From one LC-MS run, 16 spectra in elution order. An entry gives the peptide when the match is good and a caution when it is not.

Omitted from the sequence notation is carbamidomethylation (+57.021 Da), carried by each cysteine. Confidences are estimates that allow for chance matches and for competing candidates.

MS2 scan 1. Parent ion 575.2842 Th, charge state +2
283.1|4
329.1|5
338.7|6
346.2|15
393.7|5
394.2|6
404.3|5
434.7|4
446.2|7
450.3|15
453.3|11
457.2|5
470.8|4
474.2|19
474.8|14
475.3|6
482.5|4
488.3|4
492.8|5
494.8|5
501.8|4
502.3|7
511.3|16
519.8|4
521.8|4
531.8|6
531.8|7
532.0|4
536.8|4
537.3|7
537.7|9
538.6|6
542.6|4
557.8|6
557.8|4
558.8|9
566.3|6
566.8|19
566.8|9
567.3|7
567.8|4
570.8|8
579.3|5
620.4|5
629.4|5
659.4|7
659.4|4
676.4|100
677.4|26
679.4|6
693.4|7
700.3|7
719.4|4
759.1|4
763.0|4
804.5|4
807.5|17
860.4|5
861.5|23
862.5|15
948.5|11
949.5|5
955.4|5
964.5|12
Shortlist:
#1 SNSGQPERKF, 0.99
Bond coverage: 6 of 9; Neutral mass: 1148.554 Da
Assignments:
* 450.3 = y3+ +RKF
* 579.3 = y4+ +E
* 676.4 = y5+ +P
* 804.5 = y6+ +Q
* 861.5 = y7+ +G
* 948.5 = y8+ +S
* 474.8 = y8++
* 346.2 = b4+
* 474.2 = b5+ +Q
* 700.3 = b7+ +PE
* 659.4 = y5-NH3+
* 329.1 = b4-NH3+
* 457.2 = b5-NH3+
* 446.2 = a5+
* 677.4 = y5+ iso1
* 862.5 = y7+ iso1
* 949.5 = y8+ iso1

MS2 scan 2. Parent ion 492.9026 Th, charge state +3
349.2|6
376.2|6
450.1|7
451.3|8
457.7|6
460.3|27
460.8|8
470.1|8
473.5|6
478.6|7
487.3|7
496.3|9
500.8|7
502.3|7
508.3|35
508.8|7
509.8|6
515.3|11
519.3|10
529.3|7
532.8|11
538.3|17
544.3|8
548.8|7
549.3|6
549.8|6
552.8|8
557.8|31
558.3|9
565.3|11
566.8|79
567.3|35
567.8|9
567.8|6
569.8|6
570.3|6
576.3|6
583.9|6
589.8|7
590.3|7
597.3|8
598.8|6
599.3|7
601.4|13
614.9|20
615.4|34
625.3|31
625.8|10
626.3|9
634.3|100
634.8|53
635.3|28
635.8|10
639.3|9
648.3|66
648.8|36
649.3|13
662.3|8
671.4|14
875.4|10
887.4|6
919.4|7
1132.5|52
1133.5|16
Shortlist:
#1 EKTTRTSDVGGYY, 0.99
Bond coverage: 4 of 12; Neutral mass: 1475.686 Da
Assignments:
* 558.3 = y5+
* 919.4 = b8+
* 538.3 = b10++ +VG
* 1132.5 = b11+ +G
* 566.8 = b11++
* 648.3 = b12++ +Y
* 601.4 = y11-H2O++
* 599.3 = b5-NH3+
* 451.3 = b8-H2O++
* 639.3 = b12-H2O++
* 460.3 = b4+ or b8++
* 1133.5 = b11+ iso1

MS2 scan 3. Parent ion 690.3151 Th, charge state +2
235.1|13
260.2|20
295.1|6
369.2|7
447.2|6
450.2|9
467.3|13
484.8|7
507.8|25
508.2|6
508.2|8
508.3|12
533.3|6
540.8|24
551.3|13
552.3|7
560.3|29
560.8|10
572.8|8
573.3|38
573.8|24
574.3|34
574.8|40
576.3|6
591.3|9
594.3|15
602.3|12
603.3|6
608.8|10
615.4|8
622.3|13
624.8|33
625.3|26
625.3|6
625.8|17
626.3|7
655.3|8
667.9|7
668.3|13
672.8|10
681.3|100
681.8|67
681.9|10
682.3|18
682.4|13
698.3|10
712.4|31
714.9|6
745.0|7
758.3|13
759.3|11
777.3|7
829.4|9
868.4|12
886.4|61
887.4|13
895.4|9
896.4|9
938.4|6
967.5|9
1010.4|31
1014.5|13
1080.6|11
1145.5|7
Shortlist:
#1 YAMKGAGTDDHTL, 0.99
Bond coverage: 9 of 12; Neutral mass: 1378.616 Da
Assignments:
* 758.3 = y7+
* 829.4 = y8+ +A
* 886.4 = y9+ +G
* 1014.5 = y10+ +K
* 507.8 = y10++
* 1145.5 = y11+ +M
* 573.3 = y11++
* 608.8 = y12++ +A
* 235.1 = b2+ +YA
* 551.3 = b5+ +MKG
* 622.3 = b6+ +A
* 895.4 = b9+ +GTD
* 1010.4 = b10+ +D
* 624.8 = b12++ +HT
* 467.3 = y4-H2O+
* 868.4 = y9-H2O+
* 533.3 = b5-H2O+
* 594.3 = a6+
* 681.3 = p-H2O++
* 887.4 = y9+ iso1

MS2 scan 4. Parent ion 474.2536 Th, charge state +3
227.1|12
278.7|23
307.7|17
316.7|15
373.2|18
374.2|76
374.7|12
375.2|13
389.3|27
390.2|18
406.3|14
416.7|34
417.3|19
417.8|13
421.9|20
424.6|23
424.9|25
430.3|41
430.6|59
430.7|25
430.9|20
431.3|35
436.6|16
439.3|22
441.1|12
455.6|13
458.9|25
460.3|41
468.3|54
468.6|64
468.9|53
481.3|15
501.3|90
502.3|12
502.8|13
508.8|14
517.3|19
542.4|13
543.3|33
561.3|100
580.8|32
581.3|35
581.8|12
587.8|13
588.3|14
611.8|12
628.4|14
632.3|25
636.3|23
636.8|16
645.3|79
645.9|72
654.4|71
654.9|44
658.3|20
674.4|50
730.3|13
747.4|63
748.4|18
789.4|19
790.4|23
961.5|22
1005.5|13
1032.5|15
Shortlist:
#1 SREKMDLTAKEL, 0.99
Bond coverage: 9 of 11; Neutral mass: 1419.739 Da
Assignments:
* 389.3 = y3+ +KEL
* 460.3 = y4+ +A
* 561.3 = y5+ +T
* 674.4 = y6+ +L
* 789.4 = y7+ +D
* 373.2 = b3+ +SRE
* 501.3 = b4+ +K
* 632.3 = b5+ +M
* 316.7 = b5++
* 747.4 = b6+ +D
* 374.2 = b6++
* 961.5 = b8+ +LT
* 481.3 = b8++
* 1032.5 = b9+ +A
* 580.8 = b10++ +K
* 645.3 = b11++ +E
* 227.1 = b2-NH3+
* 421.9 = b7-H2O++
* 636.3 = b11-H2O++
* 430.6 = b7++ or b11+++
* 468.6 = p-H2O+++
* 502.3 = b4+ iso1
* 748.4 = b6+ iso1

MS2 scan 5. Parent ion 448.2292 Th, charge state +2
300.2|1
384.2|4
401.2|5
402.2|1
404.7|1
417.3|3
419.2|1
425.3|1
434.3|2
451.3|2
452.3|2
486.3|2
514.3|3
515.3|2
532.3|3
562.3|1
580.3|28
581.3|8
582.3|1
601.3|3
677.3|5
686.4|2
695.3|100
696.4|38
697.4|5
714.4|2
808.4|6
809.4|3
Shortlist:
#1 SLDERIY, 0.99
Bond coverage: 6 of 6; Neutral mass: 894.444 Da
Assignments:
* 451.3 = y3+ +RIY
* 580.3 = y4+ +E
* 695.3 = y5+ +D
* 808.4 = y6+ +L
* 601.3 = b5+
* 714.4 = b6+ +I
* 562.3 = y4-H2O+
* 677.3 = y5-H2O+
* 417.3 = a4+
* 686.4 = a6+
* 581.3 = y4+ iso1
* 696.4 = y5+ iso1
* 809.4 = y6+ iso1

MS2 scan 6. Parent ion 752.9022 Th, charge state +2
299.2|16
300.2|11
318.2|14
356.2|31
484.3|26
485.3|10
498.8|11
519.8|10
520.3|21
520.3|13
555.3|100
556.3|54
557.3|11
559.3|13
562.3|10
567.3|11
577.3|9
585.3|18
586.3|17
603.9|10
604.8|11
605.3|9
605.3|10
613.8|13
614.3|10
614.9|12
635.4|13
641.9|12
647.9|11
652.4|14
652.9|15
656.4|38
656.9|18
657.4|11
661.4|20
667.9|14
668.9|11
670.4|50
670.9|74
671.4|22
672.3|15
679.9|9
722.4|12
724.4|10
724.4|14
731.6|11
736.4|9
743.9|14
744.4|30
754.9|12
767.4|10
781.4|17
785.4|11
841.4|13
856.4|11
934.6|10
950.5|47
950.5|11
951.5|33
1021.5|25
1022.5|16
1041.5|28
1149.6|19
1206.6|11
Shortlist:
#1 GLQGKAPEKETSLF, 0.99
Bond coverage: 8 of 13; Neutral mass: 1503.790 Da
Assignments:
* 724.4 = y6+
* 950.5 = y8+ +PE
* 1021.5 = y9+ +A
* 1149.6 = y10+ +K
* 1206.6 = y11+ +G
* 603.9 = y11++
* 667.9 = y12++ +Q
* 299.2 = b3+ +GLQ
* 356.2 = b4+ +G
* 484.3 = b5+ +K
* 555.3 = b6+ +A
* 652.4 = b7+ +P
* 781.4 = b8+ +E
* 670.4 = b13++
* 635.4 = b7-NH3+
* 743.9 = p-H2O++
* 485.3 = b5+ iso1
* 1022.5 = y9+ iso1

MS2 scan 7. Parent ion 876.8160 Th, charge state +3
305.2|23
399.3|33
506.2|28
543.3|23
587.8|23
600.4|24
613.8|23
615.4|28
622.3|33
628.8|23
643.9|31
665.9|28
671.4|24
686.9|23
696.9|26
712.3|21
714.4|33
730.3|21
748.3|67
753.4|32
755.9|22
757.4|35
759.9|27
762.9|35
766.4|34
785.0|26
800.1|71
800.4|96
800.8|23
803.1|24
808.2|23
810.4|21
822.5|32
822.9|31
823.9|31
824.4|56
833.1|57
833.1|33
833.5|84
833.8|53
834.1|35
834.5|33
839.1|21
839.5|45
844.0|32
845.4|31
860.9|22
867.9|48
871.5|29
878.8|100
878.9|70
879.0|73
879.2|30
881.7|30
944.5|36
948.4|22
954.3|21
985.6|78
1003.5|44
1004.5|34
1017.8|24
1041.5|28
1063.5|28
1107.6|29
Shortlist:
#1 VERSAAETVTKGGIMLPEKSQGKVL, 0.90
Bond coverage: 5 of 24; Neutral mass: 2627.426 Da
Assignments:
* 985.6 = y9+
* 543.3 = b5+
* 643.9 = b13++
* 822.5 = b16++ +IML
* 1107.6 = b21++
* 833.5 = b24+++ +GKV
* 615.4 = b12++ or y11++

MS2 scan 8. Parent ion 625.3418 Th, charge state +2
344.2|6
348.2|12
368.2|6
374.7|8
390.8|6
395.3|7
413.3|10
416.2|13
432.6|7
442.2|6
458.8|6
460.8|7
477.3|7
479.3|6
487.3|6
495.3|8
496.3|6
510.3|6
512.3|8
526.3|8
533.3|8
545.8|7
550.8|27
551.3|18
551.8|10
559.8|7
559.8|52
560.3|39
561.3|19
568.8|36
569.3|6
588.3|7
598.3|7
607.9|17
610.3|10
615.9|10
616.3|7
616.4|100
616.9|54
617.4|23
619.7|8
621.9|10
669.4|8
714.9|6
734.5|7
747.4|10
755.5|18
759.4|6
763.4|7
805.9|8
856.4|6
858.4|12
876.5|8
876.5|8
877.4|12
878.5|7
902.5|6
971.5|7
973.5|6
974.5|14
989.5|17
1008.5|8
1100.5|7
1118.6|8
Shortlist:
#1 EILRKDFSEL, 0.99
Bond coverage: 6 of 9; Neutral mass: 1248.669 Da
Assignments:
* 348.2 = y3+ +SEL
* 610.3 = y5+ +DF
* 512.3 = b4+
* 755.5 = b6+ +KD
* 902.5 = b7+ +F
* 989.5 = b8+ +S
* 1118.6 = b9+ +E
* 559.8 = b9++
* 477.3 = y4-H2O+
* 876.5 = y7-H2O+
* 877.4 = y7-NH3+
* 971.5 = b8-H2O+
* 1100.5 = b9-H2O+
* 616.4 = p-H2O++
* 878.5 = y7-NH3+ iso1

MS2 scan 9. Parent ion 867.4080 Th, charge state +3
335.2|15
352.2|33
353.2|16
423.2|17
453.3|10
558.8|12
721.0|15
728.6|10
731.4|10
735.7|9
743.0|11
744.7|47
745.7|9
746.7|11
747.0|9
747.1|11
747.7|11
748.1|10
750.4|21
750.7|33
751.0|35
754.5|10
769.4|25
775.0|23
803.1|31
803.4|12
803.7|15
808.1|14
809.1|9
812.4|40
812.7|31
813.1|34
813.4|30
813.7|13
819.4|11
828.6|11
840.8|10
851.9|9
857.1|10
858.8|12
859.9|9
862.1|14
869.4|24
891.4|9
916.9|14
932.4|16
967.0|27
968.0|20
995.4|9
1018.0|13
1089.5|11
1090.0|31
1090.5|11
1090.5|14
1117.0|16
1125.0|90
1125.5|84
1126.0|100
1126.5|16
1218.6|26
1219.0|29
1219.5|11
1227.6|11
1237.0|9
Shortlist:
#1 KSACKEDIPSEKSEEITTGSAWF, 0.99
Bond coverage: 11 of 22; Neutral mass: 2599.202 Da
Assignments:
* 352.2 = y2+ +WF
* 423.2 = y3+ +A
* 769.4 = y7+
* 1227.6 = y11+
* 743.0 = y13++ +EK
* 891.4 = y16++ +IPS
* 1237.0 = y22++
* 819.4 = b7+
* 932.4 = b8+ +I
* 558.8 = b10++ +PS
* 967.0 = b17++
* 1018.0 = b18++ +T
* 1090.0 = b20++ +GS
* 1125.0 = b21++ +A
* 750.7 = b21+++
* 1218.6 = b22++ +W
* 812.4 = b22+++

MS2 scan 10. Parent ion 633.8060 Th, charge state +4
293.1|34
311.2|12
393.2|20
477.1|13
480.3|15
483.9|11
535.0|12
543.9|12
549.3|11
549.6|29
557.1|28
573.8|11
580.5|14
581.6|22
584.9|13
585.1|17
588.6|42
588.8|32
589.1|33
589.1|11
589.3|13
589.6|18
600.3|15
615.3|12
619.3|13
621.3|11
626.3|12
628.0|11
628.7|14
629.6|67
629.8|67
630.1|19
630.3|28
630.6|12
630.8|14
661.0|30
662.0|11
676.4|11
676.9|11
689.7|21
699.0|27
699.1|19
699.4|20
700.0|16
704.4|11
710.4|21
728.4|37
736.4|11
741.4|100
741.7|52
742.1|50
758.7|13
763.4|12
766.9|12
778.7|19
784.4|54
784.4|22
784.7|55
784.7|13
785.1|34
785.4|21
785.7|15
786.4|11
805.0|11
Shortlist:
#1 ARLEEEGQSLKDEMARHLQEY, 0.99
Bond coverage: 6 of 20; Neutral mass: 2531.195 Da
Assignments:
* 311.2 = y2+ +EY
* 589.1 = y9++
* 766.9 = y12++ +LKD
* 728.4 = b6+
* 621.3 = b11++
* 741.7 = b19+++
* 784.7 = b20+++ +E
* 710.4 = y11++ or b6-H2O+
* 629.6 = p-H2O++++

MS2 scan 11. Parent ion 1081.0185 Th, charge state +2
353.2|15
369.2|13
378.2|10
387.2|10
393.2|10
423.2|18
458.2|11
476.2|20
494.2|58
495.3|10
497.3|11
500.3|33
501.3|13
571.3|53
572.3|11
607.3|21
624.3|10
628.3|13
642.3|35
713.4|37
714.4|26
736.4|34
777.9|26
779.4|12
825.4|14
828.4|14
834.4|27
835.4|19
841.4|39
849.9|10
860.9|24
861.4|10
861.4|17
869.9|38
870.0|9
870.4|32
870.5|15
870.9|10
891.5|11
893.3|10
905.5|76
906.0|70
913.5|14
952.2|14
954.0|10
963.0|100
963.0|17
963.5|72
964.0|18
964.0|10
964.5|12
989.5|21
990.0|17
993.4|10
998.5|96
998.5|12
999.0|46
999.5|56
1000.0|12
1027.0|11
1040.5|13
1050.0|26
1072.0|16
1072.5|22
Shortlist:
#1 EEQLAAAKAQQEQELAADAF, 0.99
Bond coverage: 16 of 19; Neutral mass: 2160.022 Da
Assignments:
* 423.2 = y4+
* 494.2 = y5+ +A
* 607.3 = y6+ +L
* 736.4 = y7+ +E
* 993.4 = y9+ +EQ
* 952.2 = y18++
* 387.2 = b3+ +EEQ
* 500.3 = b4+ +L
* 571.3 = b5+ +A
* 642.3 = b6+ +A
* 713.4 = b7+ +A
* 841.4 = b8+ +K
* 1040.5 = b10+ +AQ
* 869.9 = b16++
* 905.5 = b17++ +A
* 963.0 = b18++ +D
* 998.5 = b19++ +A
* 476.2 = y5-H2O+
* 369.2 = b3-H2O+
* 624.3 = b6-H2O+
* 1072.0 = p-H2O++
* 495.3 = y5+ iso1
* 501.3 = b4+ iso1
* 572.3 = b5+ iso1

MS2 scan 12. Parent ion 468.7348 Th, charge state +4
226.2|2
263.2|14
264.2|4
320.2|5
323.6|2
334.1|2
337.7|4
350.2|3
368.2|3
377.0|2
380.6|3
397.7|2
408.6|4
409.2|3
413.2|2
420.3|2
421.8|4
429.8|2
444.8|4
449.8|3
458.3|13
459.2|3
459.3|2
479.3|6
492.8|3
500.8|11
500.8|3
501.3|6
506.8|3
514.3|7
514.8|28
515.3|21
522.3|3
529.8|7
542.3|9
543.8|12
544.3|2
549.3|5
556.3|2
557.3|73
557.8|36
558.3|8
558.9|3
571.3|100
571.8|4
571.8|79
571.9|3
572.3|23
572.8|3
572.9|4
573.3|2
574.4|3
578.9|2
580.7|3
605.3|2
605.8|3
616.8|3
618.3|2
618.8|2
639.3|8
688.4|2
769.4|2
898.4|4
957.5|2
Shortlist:
#1 [Gln->pyro-Glu]-QRFYHKADGM[Oxidation]LHISGL, 0.75
Neutral mass: 1870.910 Da
Assignments:
* 639.3 = y6+
* 543.8 = b9++
* 515.3 = y10++ or b8++

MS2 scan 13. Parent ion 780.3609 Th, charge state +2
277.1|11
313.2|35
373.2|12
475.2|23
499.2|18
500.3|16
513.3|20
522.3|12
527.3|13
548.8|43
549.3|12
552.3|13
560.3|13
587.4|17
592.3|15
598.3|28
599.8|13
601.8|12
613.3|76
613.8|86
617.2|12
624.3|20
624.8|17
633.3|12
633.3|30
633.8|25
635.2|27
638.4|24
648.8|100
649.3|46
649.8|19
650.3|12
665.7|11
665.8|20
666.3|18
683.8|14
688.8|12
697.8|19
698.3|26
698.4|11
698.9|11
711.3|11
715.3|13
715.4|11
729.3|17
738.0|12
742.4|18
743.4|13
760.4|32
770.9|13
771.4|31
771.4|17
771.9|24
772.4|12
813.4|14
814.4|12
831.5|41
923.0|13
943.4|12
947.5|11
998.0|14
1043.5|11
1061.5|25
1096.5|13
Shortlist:
#1 AATKTSSLADDFGEF, 0.99
Bond coverage: 4 of 14; Neutral mass: 1558.707 Da
Assignments:
* 499.2 = y4+
* 729.3 = y6+ +DD
* 560.3 = b6+
* 760.4 = b8+ +SL
* 831.5 = b9+ +A
* 1061.5 = b11+ +DD
* 277.1 = y2-H2O+
* 711.3 = y6-H2O+
* 742.4 = b8-H2O+
* 813.4 = b9-H2O+
* 1043.5 = b11-H2O+
* 771.4 = p-H2O++

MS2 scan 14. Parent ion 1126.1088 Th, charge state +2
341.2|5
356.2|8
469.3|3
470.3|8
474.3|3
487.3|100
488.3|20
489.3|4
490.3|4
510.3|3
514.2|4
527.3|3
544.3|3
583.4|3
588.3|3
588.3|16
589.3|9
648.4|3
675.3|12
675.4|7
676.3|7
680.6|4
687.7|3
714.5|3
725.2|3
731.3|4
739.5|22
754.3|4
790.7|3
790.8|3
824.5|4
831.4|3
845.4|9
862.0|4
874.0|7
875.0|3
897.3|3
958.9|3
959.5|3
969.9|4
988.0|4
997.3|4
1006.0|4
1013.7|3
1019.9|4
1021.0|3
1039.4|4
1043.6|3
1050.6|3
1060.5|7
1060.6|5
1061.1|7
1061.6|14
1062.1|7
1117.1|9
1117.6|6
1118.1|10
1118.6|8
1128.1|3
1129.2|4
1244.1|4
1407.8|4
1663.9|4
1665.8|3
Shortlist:
#1 VIQELRPTLNELGISTPEEL, 0.99
Bond coverage: 9 of 19; Neutral mass: 2250.203 Da
Assignments:
* 487.3 = y4+
* 588.3 = y5+ +T
* 675.3 = y6+ +S
* 845.4 = y8+ +GI
* 341.2 = b3+ +VIQ
* 470.3 = b4+ +E
* 583.4 = b5+ +L
* 739.5 = b6+ +R
* 1050.6 = b9+ +PTL
* 1663.9 = b15+
* 469.3 = y4-H2O+
* 1117.1 = p-H2O++
* 1118.1 = p-NH3++
* 488.3 = y4+ iso1

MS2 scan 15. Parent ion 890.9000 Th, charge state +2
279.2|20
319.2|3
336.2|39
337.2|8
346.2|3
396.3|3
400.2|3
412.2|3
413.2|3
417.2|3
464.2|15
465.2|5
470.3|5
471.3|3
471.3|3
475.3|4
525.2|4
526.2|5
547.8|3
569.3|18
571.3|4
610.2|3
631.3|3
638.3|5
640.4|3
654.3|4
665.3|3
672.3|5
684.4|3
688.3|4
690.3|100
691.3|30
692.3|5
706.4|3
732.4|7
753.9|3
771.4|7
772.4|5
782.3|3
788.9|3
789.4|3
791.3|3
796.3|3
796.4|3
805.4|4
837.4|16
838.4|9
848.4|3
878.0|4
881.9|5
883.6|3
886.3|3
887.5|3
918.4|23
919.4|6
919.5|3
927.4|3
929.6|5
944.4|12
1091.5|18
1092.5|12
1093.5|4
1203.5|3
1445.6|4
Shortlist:
#1 [Acetyl]-MKPAVDEMFPEGAGPY, 0.99
Bond coverage: 8 of 15; Neutral mass: 1779.785 Da
Assignments:
* 279.2 = y2+ +PY
* 336.2 = y3+ +G
* 464.2 = y5+ +GA
* 690.3 = y7+ +PE
* 837.4 = y8+ +F
* 470.3 = b4+
* 569.3 = b5+ +V
* 684.4 = b6+ +D
* 944.4 = b8+ +EM
* 1091.5 = b9+ +F
* 1445.6 = b13+
* 319.2 = y3-NH3+
* 672.3 = y7-H2O+
* 796.3 = b7-NH3+
* 927.4 = b8-NH3+
* 881.9 = p-H2O++
* 465.2 = y5+ iso1
* 691.3 = y7+ iso1
* 838.4 = y8+ iso1
* 1092.5 = b9+ iso1

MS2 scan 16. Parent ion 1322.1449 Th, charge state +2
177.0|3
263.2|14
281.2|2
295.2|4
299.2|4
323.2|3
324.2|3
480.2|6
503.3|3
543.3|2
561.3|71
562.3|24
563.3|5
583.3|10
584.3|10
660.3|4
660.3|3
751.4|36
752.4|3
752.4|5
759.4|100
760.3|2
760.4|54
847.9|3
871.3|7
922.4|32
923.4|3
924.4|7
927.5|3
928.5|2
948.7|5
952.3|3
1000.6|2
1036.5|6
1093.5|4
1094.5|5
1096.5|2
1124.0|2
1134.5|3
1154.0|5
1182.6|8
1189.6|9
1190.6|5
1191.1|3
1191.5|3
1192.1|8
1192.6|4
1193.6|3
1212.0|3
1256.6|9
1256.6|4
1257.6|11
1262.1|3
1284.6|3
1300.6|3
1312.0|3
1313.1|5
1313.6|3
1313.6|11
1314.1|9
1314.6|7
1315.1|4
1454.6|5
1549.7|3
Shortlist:
#1 GPPAPYPAPTGSYPTPGLYPTPSNPF, 0.90
Bond coverage: 10 of 25; Neutral mass: 2642.275 Da
Assignments:
* 263.2 = y2+ +PF
* 561.3 = y5+ +PSN
* 759.4 = y7+ +PT
* 922.4 = y8+ +Y
* 1189.6 = y11+ +PGL
* 323.2 = b4+
* 583.3 = b6+ +PY
* 751.4 = b8+ +PA
* 1093.5 = b12+
* 1256.6 = b13+ +Y
* 1454.6 = b15+ +PT
* 543.3 = y5-H2O+
* 295.2 = a4+
* 1313.1 = p-H2O++
* 1314.1 = p-NH3++
* 562.3 = y5+ iso1
* 752.4 = b8+ iso1
* 760.3 = y7+ iso1
* 923.4 = y8+ iso1
* 1190.6 = y11+ iso1

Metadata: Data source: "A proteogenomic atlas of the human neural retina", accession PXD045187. Organism: Homo sapiens. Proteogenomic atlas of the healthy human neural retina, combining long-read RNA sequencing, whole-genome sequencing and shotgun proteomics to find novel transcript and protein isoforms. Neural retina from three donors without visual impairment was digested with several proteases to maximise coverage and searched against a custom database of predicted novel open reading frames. Experimental condition: material: neural retina; clinical group: healthy (no visual impairment). Digestion of the proteins employed chymotrypsin. The mass spectrometer was timsTOF Pro 2. MS2 resolution: low (0.5 m/z tolerance).